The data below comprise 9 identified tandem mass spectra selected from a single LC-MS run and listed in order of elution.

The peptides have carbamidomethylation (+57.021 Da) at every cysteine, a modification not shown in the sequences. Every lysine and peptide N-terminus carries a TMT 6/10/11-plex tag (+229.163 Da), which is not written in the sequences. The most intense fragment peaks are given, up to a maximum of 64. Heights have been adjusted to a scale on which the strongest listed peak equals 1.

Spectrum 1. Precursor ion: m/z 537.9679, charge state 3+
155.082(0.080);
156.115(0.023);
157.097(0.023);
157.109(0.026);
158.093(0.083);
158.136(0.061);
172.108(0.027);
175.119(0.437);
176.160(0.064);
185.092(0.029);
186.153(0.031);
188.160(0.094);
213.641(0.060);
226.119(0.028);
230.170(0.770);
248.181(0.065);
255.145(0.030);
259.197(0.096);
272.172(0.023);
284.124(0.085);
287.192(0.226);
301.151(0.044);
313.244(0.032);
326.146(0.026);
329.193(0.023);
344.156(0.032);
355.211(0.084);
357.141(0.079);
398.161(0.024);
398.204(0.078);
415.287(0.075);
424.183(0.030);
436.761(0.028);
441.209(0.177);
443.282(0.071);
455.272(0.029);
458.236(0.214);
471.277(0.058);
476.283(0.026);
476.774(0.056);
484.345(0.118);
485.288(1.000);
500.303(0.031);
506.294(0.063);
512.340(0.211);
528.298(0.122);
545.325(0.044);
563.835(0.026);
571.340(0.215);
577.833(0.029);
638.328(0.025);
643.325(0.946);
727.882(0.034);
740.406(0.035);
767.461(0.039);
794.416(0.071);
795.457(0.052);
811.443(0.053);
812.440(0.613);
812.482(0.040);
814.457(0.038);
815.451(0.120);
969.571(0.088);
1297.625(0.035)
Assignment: GPSGDPGKPGER
P(correct): 99%
Fragment assignments:
y1	175.119
y4	458.236
y6++	436.761
y7	969.571
y7++	485.288
b1	287.192
b3	471.277
b4	528.298
b5	643.325
b8++	577.833
y1-H2O	157.109
y1-NH3	158.093
y3-NH3	344.156
y4-NH3	441.209
y7-H2O++	476.283
y7-NH3++	476.774
a1	259.197
a3	443.282
a4	500.303
internal PG	155.082
internal PS-CO	157.097
internal PS	185.092
internal PGE	284.124
internal PSGD	357.141
internal GK	415.287
internal PGK	512.340
internal PGKPGE	795.457
whole tag	230.170

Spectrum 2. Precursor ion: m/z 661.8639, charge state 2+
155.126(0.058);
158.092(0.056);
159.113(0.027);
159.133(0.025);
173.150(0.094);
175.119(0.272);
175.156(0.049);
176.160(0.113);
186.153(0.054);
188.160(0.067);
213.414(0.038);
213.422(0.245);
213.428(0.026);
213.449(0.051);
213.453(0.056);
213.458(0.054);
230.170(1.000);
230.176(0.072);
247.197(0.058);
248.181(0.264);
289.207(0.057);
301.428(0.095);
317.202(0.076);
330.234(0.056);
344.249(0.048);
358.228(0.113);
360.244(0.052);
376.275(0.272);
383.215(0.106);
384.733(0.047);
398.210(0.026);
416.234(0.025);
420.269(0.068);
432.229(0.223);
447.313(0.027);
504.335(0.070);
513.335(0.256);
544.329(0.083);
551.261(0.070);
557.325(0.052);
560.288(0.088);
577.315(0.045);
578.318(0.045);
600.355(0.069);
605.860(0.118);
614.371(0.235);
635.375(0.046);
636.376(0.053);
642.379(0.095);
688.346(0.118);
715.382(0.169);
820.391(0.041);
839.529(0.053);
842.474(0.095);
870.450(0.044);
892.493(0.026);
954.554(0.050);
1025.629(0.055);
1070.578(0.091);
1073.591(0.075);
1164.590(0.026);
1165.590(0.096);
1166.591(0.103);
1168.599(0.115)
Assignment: SDQQMQK
P(correct): 90%
Fragment assignments:
y1	376.275
y2	504.335
y3	635.375
b1	317.202
b2	432.229
b3	560.288
b4	688.346
a1	289.207
whole tag	230.170

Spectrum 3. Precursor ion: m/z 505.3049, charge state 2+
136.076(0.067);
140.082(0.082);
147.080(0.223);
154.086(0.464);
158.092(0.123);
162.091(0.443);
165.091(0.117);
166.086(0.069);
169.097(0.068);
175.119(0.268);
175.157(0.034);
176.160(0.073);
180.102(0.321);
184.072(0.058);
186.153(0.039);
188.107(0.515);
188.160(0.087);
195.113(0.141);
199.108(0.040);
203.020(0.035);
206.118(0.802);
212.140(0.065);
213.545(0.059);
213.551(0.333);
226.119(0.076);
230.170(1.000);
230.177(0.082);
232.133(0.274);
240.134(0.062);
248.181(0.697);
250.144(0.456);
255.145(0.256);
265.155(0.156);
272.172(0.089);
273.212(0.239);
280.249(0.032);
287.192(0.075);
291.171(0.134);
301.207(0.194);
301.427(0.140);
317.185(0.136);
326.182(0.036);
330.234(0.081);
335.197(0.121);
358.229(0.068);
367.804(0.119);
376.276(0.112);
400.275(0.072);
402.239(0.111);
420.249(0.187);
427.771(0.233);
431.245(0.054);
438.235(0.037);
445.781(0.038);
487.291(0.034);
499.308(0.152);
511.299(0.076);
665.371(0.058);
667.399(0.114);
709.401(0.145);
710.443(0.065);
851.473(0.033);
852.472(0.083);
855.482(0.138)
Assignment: APTPAAPR
P(correct): 98%
Fragment assignments:
y1	175.119
y2	272.172
y5	511.299
y7	709.401
b1	301.207
b3	499.308
b5	667.399
y1-NH3	158.092
y2-NH3	255.145
y3-NH3	326.182
a1	273.212
whole tag	230.170

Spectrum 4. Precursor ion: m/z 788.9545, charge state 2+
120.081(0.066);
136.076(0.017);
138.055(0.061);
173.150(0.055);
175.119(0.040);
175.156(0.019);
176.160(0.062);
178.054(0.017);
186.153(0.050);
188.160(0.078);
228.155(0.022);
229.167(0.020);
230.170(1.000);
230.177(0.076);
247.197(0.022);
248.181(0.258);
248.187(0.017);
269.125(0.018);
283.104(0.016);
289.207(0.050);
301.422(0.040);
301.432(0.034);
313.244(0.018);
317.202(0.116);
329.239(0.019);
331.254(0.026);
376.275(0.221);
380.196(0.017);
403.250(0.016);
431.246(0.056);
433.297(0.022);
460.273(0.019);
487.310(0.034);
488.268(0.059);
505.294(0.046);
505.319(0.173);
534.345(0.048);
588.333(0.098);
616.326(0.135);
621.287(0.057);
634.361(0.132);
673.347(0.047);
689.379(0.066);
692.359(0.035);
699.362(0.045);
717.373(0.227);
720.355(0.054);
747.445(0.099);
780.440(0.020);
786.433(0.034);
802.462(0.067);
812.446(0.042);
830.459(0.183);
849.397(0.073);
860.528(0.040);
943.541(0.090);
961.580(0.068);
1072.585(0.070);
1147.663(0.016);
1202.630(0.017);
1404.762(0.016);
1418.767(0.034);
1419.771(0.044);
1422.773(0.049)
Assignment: SNGQTIIEEK
P(correct): 99%
Fragment assignments:
y1	376.275
y2	505.319
y3	634.361
y4	747.445
y5	860.528
y6	961.580
b1	317.202
b2	431.246
b3	488.268
b4	616.326
b5	717.373
b6	830.459
b7	943.541
b8	1072.585
y2-H2O	487.310
b5-H2O	699.362
b6-H2O	812.446
a1	289.207
a2	403.250
a3	460.273
a4	588.333
a5	689.379
a6	802.462
precursor-NH3++	780.440
whole tag	230.170

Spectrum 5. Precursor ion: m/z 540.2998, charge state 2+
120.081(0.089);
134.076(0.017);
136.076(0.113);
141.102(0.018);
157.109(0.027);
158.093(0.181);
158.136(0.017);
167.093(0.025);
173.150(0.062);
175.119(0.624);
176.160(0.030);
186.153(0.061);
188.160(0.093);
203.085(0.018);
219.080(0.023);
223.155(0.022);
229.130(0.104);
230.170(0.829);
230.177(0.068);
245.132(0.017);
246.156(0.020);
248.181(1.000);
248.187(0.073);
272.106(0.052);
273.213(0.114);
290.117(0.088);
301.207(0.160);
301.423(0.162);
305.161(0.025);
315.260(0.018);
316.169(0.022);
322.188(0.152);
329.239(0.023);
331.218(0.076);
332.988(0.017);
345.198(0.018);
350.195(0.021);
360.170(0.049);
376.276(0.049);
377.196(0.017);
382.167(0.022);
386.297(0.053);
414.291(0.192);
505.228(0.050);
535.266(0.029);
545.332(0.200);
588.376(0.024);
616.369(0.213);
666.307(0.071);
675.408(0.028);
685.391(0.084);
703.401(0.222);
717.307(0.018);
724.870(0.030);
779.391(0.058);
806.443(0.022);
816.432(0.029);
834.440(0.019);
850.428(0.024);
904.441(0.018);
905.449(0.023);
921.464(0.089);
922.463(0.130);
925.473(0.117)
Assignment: ALMASMAR
P(correct): 99%
Fragment assignments:
y1	175.119
y2	246.156
y3	377.196
y5	535.266
y6	666.307
y7	779.391
b1	301.207
b2	414.291
b3	545.332
b4	616.369
b5	703.401
b6	834.440
y1-H2O	157.109
y1-NH3	158.093
y2-NH3	229.130
y3-NH3	360.170
b5-H2O	685.391
b6-H2O	816.432
a1	273.213
a2	386.297
a4	588.376
a5	675.408
a6	806.443
internal MAS-H2O	272.106
internal MAS	290.117
internal LMA	316.169
whole tag	230.170

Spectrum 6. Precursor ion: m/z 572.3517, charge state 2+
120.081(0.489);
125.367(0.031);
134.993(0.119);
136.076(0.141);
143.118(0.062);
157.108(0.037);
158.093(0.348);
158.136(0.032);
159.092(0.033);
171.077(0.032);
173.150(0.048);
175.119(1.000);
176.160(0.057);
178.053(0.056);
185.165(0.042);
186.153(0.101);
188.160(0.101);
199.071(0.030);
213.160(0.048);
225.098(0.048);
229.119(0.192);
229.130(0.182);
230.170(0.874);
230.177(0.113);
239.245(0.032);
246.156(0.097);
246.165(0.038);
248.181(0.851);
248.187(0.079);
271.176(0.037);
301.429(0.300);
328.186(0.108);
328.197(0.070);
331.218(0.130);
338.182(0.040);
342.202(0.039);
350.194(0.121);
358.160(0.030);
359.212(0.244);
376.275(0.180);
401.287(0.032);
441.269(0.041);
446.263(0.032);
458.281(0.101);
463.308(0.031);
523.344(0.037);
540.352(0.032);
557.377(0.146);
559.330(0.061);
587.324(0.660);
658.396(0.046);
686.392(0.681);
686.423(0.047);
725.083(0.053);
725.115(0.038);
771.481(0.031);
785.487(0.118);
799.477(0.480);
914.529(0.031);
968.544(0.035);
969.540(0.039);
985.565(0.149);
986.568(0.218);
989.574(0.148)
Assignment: EVEVLVAR
P(correct): 99%
Fragment assignments:
y1	175.119
y2	246.156
y5	557.377
y6	686.423
y7	785.487
b1	359.212
b2	458.281
b3	587.324
b4	686.392
b5	799.477
y1-H2O	157.108
y1-NH3	158.093
y2-NH3	229.130
y3-NH3	328.197
y5-NH3	540.352
a1	331.218
a3	559.330
a4	658.396
a5	771.481
internal VL-CO	185.165
internal VL	213.160
internal VE	229.119
internal VEV	328.186
internal EVL	342.202
internal VEVL	441.269
whole tag	230.170

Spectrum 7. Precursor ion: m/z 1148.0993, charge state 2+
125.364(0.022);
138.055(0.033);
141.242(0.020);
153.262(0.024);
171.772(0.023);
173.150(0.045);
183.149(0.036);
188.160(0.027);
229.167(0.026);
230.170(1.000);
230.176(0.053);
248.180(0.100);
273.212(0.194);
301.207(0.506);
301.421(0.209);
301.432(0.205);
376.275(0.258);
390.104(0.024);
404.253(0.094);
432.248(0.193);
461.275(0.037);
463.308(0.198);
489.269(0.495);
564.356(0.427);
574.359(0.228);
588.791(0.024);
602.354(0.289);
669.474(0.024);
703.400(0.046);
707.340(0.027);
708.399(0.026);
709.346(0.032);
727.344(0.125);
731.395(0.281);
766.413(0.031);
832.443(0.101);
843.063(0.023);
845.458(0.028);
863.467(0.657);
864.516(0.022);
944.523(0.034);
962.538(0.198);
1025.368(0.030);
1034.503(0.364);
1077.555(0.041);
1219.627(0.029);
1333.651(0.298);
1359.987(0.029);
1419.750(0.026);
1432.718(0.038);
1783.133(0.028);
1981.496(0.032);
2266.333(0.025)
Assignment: AMGIETSDIADVPSDTSK
P(correct): 99%
Fragment assignments:
y1	376.275
y2	463.308
y3	564.356
y5	766.413
y6	863.467
y7	962.538
y8	1077.555
b1	301.207
b2	432.248
b3	489.269
b4	602.354
b5	731.395
b6	832.443
b8	1034.503
b11	1333.651
b12	1432.718
y6-H2O	845.458
y7-H2O	944.523
a1	273.212
a2	404.253
a3	461.275
a4	574.359
a5	703.400
whole tag	230.170

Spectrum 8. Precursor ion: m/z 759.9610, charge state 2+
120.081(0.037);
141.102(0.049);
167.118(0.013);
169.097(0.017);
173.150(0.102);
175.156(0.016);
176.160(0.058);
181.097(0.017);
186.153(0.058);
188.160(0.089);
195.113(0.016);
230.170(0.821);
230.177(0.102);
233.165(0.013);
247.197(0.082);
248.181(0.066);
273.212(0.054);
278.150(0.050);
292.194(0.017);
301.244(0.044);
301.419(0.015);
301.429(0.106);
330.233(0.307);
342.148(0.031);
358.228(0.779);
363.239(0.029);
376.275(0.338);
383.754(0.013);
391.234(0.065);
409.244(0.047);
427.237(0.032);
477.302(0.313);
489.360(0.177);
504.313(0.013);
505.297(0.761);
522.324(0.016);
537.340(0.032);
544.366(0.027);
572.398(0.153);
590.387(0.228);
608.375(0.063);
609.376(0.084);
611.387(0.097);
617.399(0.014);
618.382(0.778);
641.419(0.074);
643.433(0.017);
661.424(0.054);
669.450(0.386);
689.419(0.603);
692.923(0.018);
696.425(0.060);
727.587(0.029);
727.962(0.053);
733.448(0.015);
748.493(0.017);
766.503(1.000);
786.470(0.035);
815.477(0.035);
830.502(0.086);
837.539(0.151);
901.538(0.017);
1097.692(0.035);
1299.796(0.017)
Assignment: QFLAPPM(+15.99)LK
P(correct): 99%
Fragment assignments:
y1	376.275
y2	489.360
y4	733.448
y5	830.502
y6	901.538
b1	358.228
b2	505.297
b3	618.382
b4	689.419
b5	786.470
y3-CH4SO	572.398
y4-CH4SO	669.450
y5-CH4SO	766.503
y6-CH4SO	837.539
y8-CH4SO	1097.692
a1	330.233
a2	477.302
a3	590.387
a4	661.424
precursor-CH4SO++	727.962
internal AP-CO	141.102
internal PP-CO	167.118
internal AP	169.097
internal PP	195.113
internal PPM(+15.99)	342.148
immonium F	120.081
whole tag	230.170

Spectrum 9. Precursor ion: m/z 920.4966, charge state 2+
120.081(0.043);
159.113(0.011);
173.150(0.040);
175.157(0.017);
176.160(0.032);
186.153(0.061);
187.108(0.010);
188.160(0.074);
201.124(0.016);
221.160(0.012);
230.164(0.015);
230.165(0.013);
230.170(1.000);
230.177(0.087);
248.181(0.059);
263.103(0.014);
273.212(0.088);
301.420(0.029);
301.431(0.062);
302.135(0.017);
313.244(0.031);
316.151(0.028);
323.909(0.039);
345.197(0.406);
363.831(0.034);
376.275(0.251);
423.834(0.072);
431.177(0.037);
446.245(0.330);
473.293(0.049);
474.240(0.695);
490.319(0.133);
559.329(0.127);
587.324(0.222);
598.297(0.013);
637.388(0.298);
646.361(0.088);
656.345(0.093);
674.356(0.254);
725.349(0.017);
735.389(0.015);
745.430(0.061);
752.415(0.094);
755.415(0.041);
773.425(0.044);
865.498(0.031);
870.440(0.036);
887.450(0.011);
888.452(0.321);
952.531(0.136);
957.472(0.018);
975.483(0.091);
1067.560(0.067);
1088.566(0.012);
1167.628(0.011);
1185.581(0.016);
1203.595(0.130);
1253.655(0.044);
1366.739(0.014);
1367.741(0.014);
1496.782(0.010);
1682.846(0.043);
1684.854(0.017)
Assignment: DEISVDSLDFNK
P(correct): 99%
Fragment assignments:
y1	376.275
y2	490.319
y3	637.388
y4	752.415
y5	865.498
y6	952.531
y7	1067.560
y9	1253.655
y10	1366.739
b1	345.197
b2	474.240
b3	587.324
b4	674.356
b5	773.425
b6	888.452
b7	975.483
b8	1088.566
b9	1203.595
y2-NH3	473.293
y4-NH3	735.389
b4-H2O	656.345
b5-H2O	755.415
b6-H2O	870.440
b7-H2O	957.472
b9-H2O	1185.581
a2	446.245
a3	559.329
a4	646.361
a5	745.430
internal SV-CO	159.113
internal SV	187.108
internal IS	201.124
internal DF	263.103
internal SVD	302.135
internal DSL	316.151
internal DSLD	431.177
immonium F	120.081
whole tag	230.170
y10 M+1	1367.741

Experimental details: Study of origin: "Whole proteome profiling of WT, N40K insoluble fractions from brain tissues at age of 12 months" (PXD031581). Species: Mus musculus. Recorded for this sample: run type: fraction series; material: hippocampus; time: 12 months of age; extract: RIPA-insoluble fraction (8 M urea, 2% SDS); tmt mix: wild type and N40K transgenic; fraction: 33. Digest: trypsin. Instrument used: Q Exactive HF. Fragmentation used: HCD.